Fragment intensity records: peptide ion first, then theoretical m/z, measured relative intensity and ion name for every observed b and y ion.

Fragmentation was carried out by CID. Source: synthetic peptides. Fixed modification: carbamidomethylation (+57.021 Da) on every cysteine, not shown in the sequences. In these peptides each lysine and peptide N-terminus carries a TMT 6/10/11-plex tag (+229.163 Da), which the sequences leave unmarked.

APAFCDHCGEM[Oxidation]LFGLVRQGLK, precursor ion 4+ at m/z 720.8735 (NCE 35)
301.207:118 (b1) | 376.276:118 (y1) | 469.297:118 (b3) | 514.745:411 (b7++) | 546.381:59 (y3) | 550.361:176 (y8++) |
564.994:59 (y13+++) | 594.760:235 (b8++) | 616.366:118 (b4) | 618.337:59 (y14+++) | 623.271:59 (b9++) | 623.895:176 (y9++) |
664.024:529 (y15+++) | 674.440:118 (y4) | 680.437:118 (y10++) | 687.792:235 (b10++) | 702.366:59 (y16+++) | 736.351:59 (b17+++) |
753.955:176 (y11++) | 755.710:59 (y17+++) | 761.310:118 (b11++) | 776.396:118 (b5) | 804.732:59 (y18+++) | 818.476:118 (y12++) |
846.987:999 (y13++) | 860.762:411 (y20+++) | 891.423:588 (b6) | 927.002:529 (y14++) | 995.532:59 (y15++) | 1028.482:59 (b7)

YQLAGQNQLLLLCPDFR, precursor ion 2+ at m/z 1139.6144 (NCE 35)
322.187:370 (y2) | 393.234:310 (b1) | 437.214:30 (y3) | 517.279:100 (y8++) | 521.292:809 (b2) | 534.267:320 (y4) |
634.376:659 (b3) | 694.298:809 (y5) | 694.871:190 (y11++) | 705.413:749 (b4) | 762.435:220 (b5) | 807.382:589 (y6) |
890.493:490 (b6) | 920.466:949 (y7) | 943.501:10 (y16++) | 1004.536:410 (b7) | 1033.550:549 (y8) | 1146.634:170 (y9) |
1245.679:729 (b9) | 1274.693:190 (y10) | 1358.763:999 (b10) | 1388.735:440 (y11) | 1471.847:949 (b11) | 1516.794:130 (y12) |
1573.816:889 (y13) | 1584.931:829 (b12) | 1644.853:629 (y14) | 1744.962:350 (b13) | 1757.937:340 (y15) | 1885.995:180 (y16) |
1957.042:569 (b15)

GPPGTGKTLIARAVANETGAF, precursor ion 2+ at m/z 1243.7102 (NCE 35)
384.244:10 (b2) | 538.319:220 (b4) | 639.366:30 (b5) | 690.934:50 (b10++) | 696.388:20 (b6) | 726.453:20 (b11++) |
804.503:110 (b12++) | 840.022:100 (b13++) | 889.556:180 (b14++) | 896.020:20 (y15++) | 925.075:120 (b15++) | 975.055:20 (y17++) |
982.096:210 (b16++) | 1003.565:90 (y18++) | 1035.522:80 (y10) | 1046.618:360 (b17++) | 1052.092:80 (y19++) | 1053.646:90 (b7) |
1097.141:120 (b18++) | 1100.618:999 (y20++) | 1106.559:180 (y11) | 1125.652:190 (b19++) | 1154.693:60 (b8) | 1161.171:559 (b20++) |
1219.643:60 (y12) | 1267.777:80 (b9) | 1332.727:70 (y13) | 1380.861:120 (b10) | 1433.775:110 (y14) | 1451.899:60 (b11) |
1608.000:30 (b12) | 1679.037:10 (b13) | 1778.105:30 (b14) | 1791.033:20 (y15) | 1848.054:60 (y16) | 1849.142:50 (b15) |
1949.102:20 (y17)

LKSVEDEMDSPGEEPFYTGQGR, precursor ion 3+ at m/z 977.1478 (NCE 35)
343.254:70 (b1) | 350.760:18 (b2++) | 394.276:35 (b3++) | 414.704:53 (y7++) | 417.220:53 (y4) | 443.810:53 (b4++) |
463.230:35 (y8++) | 508.331:105 (b5++) | 518.268:123 (y5) | 527.751:35 (y9++) | 565.845:666 (b6++) | 592.273:53 (y10++) |
620.783:53 (y11++) | 630.366:350 (b7++) | 681.331:158 (y6) | 695.886:158 (b8++) | 700.512:70 (b2) | 712.826:70 (y13++) |
770.339:88 (y14++) | 787.544:53 (b3) | 796.916:105 (b10++) | 828.400:88 (y7) | 835.859:88 (y15++) | 845.442:158 (b11++) |
873.953:158 (b12++) | 886.613:88 (b4) | 900.381:88 (y16++) | 925.453:999 (y8) | 938.474:386 (b13++) | 957.894:123 (y17++) |
1002.995:350 (b14++) | 1015.655:88 (b5) | 1022.415:53 (y18++) | 1051.522:70 (b15++) | 1054.495:228 (y9) | 1071.950:35 (y19++) |
1125.056:105 (b16++) | 1130.682:123 (b6) | 1183.538:88 (y10) | 1206.588:123 (b17++) | 1240.559:193 (y11) | 1257.112:53 (b18++) |
1259.725:53 (b7) | 1285.622:53 (b19++) | 1294.095:53 (y21++) | 1337.612:403 (y12) | 1378.162:158 (b21++) | 1390.765:70 (b8) |
1424.644:403 (y13) | 1505.792:140 (b9) | 1539.671:88 (y14) | 1592.824:158 (b10) | 1670.712:18 (y15) | 1799.754:105 (y16)

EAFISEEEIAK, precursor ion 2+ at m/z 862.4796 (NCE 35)
359.213:280 (b1) | 376.276:290 (y1) | 430.250:310 (b2) | 447.313:360 (y2) | 560.397:290 (y3) | 577.318:729 (b3) |
689.440:290 (y4) | 690.402:579 (b4) | 777.434:200 (b5) | 818.482:320 (y5) | 906.477:240 (b6) | 947.525:210 (y6) |
1034.557:999 (y7) | 1035.520:490 (b7) | 1147.641:480 (y8) | 1164.562:500 (b8) | 1277.646:360 (b9) | 1294.709:300 (y9) |
1348.683:290 (b10) | 1365.746:330 (y10)